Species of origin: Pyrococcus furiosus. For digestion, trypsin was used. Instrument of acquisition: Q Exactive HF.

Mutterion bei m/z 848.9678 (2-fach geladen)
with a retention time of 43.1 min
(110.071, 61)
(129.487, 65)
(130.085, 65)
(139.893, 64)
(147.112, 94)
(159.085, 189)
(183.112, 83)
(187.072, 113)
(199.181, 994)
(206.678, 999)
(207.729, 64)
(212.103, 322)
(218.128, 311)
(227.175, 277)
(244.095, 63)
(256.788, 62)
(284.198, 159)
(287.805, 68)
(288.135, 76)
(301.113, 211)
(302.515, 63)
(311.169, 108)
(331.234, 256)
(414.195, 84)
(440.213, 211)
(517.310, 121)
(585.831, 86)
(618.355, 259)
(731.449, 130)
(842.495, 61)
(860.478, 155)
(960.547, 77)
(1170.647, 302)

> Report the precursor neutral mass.
1695.921 Da, found by subtracting 1.00728 from the m/z and multiplying the difference by 2.

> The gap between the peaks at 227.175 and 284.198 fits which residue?
The gap is 57.023, which matches glycine (G), residue mass 57.021.

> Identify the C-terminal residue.
K, that is, lysine.

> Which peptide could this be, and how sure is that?
1. LIGENPNVEITWIAK	99%

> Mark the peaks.
y1 147.112, y3 331.234, y4 517.310, y5 618.355, y6 731.449, y7 860.478, y10 1170.647, y10^2 585.831, b2 227.175, b3 284.198, y1-17 130.085, a2 199.181, internal-GE 187.072, internal-NP 212.103, internal-EN 244.095, internal-TW 288.135, internal-GEN 301.113, internal-PNV 311.169, internal-IGEN 414.195, internal-PNVE 440.213

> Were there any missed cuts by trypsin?
No.

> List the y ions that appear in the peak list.
y1, y3, y4, y5, y6, y7 and y10.

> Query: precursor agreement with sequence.
By calculation the m/z is 848.9671, which means an error of +0.9 ppm.

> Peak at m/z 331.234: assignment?
It is y3 at m/z 331.234: the last 3 residues (IAK), charge 1+.